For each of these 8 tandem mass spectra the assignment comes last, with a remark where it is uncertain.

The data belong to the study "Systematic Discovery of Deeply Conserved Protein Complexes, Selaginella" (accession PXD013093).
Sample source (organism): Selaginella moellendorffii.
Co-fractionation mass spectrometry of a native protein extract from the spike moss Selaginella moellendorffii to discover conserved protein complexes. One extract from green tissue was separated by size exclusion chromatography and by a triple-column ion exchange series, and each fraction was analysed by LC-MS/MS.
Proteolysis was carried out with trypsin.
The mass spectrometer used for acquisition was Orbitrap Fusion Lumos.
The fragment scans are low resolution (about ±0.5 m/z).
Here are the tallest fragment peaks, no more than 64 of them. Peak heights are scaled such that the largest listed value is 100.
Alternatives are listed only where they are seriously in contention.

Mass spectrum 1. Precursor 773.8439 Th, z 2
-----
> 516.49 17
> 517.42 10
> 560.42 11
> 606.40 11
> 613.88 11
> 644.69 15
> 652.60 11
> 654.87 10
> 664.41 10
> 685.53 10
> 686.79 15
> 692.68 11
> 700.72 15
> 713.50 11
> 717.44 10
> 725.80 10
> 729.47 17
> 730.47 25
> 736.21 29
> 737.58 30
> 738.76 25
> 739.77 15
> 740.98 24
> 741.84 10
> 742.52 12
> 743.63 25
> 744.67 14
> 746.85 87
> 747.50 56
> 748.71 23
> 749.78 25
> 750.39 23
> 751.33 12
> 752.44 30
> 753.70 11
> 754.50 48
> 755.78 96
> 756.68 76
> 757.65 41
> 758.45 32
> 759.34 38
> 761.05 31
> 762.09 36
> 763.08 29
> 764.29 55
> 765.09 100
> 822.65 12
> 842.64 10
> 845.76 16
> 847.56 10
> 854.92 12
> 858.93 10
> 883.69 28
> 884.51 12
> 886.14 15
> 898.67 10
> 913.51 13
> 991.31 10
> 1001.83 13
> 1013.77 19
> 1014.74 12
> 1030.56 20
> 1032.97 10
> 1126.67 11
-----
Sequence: SSLNDFEGSSNAYR
Est. probability: 0.90
Ions assigned: 754.50 y7 | 883.69 y8 | 1030.56 y9 | 664.41 b6 | 765.09 p-H2O++ | 884.51 y8 isotope

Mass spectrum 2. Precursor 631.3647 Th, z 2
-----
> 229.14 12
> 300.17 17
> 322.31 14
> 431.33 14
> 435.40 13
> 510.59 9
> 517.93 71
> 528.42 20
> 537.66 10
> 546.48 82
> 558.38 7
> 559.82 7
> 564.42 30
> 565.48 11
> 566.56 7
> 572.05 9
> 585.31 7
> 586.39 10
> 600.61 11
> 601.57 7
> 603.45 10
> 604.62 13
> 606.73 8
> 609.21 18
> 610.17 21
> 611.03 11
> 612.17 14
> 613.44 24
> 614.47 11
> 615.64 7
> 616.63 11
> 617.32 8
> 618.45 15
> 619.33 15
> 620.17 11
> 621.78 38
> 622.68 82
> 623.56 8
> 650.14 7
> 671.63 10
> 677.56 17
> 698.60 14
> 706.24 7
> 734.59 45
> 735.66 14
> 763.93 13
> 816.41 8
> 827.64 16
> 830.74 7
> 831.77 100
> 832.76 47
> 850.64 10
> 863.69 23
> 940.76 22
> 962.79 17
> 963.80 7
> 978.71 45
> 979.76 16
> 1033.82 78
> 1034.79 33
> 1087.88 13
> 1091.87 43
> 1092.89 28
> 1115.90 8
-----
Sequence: VEAMPTFLLIK
Est. probability: 0.90
Ions assigned: 734.59 y6 | 831.77 y7 | 962.79 y8 | 1033.82 y9 | 229.14 b2 | 300.17 b3 | 431.33 b4 | 528.42 b5 | 1115.90 b10 | 616.63 y5-NH3 | 622.68 p-H2O++ | 735.66 y6 isotope | 832.76 y7 isotope | 963.80 y8 isotope | 1034.79 y9 isotope

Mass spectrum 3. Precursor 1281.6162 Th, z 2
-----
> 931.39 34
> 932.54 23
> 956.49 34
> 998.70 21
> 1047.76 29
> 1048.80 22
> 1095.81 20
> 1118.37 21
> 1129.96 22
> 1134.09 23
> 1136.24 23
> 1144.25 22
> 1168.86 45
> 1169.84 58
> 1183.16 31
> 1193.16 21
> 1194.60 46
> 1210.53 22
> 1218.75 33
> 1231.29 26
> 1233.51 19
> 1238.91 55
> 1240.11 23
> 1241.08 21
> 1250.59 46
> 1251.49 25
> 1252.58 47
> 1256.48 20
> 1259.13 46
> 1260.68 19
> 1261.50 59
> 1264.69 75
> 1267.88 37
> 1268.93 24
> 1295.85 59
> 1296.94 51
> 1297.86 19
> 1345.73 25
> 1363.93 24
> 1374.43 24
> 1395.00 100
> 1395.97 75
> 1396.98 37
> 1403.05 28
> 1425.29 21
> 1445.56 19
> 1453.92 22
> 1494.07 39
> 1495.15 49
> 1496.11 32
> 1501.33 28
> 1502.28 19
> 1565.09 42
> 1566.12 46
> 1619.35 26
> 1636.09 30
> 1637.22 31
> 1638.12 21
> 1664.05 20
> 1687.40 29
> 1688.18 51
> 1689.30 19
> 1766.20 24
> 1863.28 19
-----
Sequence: AEQAQAQAEAAVVTFDVEDLEAEK
Est. probability: 0.90
Ions assigned: 1047.76 y9 | 1295.85 y11 | 1395.00 y12 | 1494.07 y13 | 1565.09 y14 | 1636.09 y15 | 998.70 b10 | 1168.86 b12 | 1267.88 b13 | 1048.80 y9 isotope | 1268.93 b13 isotope | 1296.94 y11 isotope | 1395.97 y12 isotope | 1566.12 y14 isotope | 1637.22 y15 isotope

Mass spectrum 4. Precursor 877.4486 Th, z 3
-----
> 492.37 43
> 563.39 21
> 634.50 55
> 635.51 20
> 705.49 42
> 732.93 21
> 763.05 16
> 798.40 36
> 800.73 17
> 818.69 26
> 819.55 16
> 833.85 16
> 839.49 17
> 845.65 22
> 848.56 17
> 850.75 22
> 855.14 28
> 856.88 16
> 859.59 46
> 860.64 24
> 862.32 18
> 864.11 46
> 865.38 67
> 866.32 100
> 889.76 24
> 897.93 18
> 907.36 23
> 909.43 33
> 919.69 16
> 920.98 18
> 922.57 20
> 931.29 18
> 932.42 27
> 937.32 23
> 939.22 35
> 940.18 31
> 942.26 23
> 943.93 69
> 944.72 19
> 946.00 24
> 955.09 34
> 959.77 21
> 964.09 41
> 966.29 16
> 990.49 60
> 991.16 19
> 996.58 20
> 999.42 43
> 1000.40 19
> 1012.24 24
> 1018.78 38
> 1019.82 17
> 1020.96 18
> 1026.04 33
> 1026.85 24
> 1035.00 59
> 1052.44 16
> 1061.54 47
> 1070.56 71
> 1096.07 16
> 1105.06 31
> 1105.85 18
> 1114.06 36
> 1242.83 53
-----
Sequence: HLMTVAELSESLTSIEAIAAASEEK
Est. probability: 0.90
Ions assigned: 492.37 y4 | 563.39 y5 | 634.50 y6 | 705.49 y7 | 818.69 y8 | 889.76 y9 | 1018.78 y10 | 907.36 b17++ | 999.42 b19++ | 1035.00 b20++ | 1114.06 b22++ | 1242.83 b24++ | 819.55 y8 isotope | 1019.82 y10 isotope

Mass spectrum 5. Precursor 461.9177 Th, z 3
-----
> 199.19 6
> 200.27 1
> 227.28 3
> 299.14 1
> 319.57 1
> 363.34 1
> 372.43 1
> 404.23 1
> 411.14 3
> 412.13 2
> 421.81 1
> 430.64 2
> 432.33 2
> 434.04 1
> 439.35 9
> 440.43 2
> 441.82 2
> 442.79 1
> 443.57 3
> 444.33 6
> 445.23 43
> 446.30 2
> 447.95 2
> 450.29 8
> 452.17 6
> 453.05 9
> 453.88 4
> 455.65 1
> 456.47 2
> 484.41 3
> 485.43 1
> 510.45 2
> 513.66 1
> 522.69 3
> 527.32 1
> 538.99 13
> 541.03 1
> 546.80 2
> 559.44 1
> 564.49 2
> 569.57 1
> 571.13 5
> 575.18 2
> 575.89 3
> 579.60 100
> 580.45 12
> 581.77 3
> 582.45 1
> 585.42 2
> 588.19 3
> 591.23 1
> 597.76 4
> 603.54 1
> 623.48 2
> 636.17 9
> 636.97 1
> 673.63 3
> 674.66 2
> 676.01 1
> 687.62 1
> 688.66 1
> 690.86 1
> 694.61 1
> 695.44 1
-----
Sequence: LINENHVEFLR
Est. probability: 0.65
Other possibilities: other (confidence 0.35)
Ions assigned: 579.60 y9++ | 636.17 y10++ | 227.28 b2 | 453.05 b4-NH3 | 199.19 a2 | 453.88 b4-NH3 isotope

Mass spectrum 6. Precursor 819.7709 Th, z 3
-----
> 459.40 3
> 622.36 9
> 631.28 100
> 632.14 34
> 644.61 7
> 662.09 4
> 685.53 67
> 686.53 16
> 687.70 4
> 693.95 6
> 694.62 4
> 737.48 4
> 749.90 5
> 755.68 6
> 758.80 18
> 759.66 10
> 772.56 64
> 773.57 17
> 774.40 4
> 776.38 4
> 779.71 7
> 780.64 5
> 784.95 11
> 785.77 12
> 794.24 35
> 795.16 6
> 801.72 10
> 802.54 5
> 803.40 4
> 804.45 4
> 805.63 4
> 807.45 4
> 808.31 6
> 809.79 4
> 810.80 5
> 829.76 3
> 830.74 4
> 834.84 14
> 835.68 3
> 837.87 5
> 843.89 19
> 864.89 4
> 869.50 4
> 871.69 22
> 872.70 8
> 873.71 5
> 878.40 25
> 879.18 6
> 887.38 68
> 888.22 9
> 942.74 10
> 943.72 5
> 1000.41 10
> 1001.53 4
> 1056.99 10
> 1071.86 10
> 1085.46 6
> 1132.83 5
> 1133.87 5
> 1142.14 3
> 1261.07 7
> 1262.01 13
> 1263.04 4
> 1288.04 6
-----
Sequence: KVDLFENGTVAIVEAVSPELGNR
Est. probability: 0.99
Ions assigned: 459.40 y4 | 685.53 y6 | 772.56 y7 | 871.69 y8 | 942.74 y9 | 1071.86 y10 | 644.61 b12++ | 758.80 b14++ | 794.24 b15++ | 843.89 b16++ | 887.38 b17++ | 1000.41 b19++ | 1056.99 b20++ | 1085.46 b21++ | 834.84 b16-H2O++ | 878.40 b17-H2O++ | 686.53 y6 isotope | 773.57 y7 isotope | 872.70 y8 isotope | 943.72 y9 isotope

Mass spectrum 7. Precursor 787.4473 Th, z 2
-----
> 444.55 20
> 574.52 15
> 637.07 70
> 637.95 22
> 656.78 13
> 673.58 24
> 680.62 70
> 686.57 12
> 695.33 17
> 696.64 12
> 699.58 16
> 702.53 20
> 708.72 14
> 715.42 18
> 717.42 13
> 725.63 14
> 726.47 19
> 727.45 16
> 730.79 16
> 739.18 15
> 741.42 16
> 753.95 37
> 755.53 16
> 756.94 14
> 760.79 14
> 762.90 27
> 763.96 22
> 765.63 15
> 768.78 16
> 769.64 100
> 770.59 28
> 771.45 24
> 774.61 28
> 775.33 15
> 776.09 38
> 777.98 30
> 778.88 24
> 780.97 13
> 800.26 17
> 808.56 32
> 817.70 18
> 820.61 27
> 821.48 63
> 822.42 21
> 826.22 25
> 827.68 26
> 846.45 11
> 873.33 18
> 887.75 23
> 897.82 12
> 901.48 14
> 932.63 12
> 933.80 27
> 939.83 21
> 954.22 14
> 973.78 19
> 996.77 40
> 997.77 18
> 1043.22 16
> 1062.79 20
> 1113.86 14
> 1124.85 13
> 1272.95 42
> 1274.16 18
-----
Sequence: DVSPLEIFVIGSIGK
Est. probability: 0.98
Ions assigned: 574.52 y6 | 673.58 y7 | 820.61 y8 | 933.80 y9 | 1062.79 y10 | 1272.95 y12 | 637.07 y12++ | 680.62 y13++ | 901.48 b8 | 1113.86 b10 | 777.98 p-H2O++

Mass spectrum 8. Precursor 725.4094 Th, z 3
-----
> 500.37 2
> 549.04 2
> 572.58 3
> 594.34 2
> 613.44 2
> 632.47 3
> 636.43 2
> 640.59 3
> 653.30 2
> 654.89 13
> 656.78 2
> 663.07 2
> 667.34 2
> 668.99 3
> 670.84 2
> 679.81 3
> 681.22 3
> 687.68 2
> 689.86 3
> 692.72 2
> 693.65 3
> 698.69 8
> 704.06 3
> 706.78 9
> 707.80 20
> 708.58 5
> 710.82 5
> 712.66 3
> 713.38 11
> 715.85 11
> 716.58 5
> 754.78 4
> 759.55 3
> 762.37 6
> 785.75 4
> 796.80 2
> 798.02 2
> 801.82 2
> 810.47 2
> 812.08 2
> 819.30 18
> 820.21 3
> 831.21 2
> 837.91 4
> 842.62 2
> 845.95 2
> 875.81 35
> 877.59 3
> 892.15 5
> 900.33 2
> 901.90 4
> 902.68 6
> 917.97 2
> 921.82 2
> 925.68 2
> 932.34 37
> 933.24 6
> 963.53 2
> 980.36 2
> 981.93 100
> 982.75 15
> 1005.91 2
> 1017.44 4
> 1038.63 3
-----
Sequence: VLVLLEDLAIESTHSLFFK
Est. probability: 0.90
Ions assigned: 819.30 y14++ | 875.81 y15++ | 932.34 y16++ | 981.93 y17++ | 654.89 y17+++ | 667.34 b6